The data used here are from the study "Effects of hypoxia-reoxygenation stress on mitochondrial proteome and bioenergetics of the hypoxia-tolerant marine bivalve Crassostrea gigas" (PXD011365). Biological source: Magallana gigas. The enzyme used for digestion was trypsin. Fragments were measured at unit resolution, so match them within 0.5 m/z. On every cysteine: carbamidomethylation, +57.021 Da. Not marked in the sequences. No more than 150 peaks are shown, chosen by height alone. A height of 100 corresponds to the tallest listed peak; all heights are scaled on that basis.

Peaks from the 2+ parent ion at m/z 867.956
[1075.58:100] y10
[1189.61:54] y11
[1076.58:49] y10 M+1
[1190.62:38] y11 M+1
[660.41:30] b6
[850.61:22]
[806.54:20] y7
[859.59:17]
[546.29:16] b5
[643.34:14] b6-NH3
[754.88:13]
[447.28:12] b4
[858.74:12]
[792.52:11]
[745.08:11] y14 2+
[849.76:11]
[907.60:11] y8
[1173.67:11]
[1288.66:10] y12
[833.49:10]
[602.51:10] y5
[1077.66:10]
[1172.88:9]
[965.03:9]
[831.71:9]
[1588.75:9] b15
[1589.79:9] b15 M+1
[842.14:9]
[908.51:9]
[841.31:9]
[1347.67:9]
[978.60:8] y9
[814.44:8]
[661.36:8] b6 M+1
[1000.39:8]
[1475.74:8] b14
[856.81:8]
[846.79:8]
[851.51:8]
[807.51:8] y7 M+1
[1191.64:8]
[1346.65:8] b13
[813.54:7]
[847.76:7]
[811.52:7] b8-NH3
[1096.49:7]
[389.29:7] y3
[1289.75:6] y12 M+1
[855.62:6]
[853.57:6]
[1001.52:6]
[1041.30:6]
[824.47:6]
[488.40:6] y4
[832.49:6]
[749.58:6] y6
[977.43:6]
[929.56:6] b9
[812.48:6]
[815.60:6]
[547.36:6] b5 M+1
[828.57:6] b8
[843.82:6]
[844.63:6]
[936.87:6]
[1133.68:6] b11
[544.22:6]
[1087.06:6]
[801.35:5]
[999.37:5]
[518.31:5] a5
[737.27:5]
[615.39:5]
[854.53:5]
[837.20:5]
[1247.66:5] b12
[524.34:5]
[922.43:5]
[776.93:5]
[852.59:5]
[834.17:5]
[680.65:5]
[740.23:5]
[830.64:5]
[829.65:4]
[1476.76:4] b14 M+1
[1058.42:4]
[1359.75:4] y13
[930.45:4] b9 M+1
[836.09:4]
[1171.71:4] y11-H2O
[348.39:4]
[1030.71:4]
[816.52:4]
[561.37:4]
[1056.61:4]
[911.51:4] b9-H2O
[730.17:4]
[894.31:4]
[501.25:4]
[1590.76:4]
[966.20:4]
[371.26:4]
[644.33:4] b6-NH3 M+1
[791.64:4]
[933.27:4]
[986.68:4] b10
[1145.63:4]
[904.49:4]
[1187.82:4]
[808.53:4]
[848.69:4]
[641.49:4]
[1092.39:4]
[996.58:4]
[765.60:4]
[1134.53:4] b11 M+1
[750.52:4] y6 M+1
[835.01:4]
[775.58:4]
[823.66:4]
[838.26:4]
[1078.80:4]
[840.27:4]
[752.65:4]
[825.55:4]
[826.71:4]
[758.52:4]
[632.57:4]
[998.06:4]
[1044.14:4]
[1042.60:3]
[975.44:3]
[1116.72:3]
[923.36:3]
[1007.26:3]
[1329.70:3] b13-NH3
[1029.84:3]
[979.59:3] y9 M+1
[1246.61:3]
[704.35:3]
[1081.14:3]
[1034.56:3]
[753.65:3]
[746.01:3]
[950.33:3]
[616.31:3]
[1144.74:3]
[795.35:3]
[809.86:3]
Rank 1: VFEAVNPATGFNVEIK
Probability correct: 99%
Formula: C80H123N19O24; Theoretical neutral mass: 1733.8988 Da; Cleavages seen: 14 of 15; Protein's organism: Magallana gigas; Neutral mass: 1733.897 Da; Residues the ladder does not order: V1-F2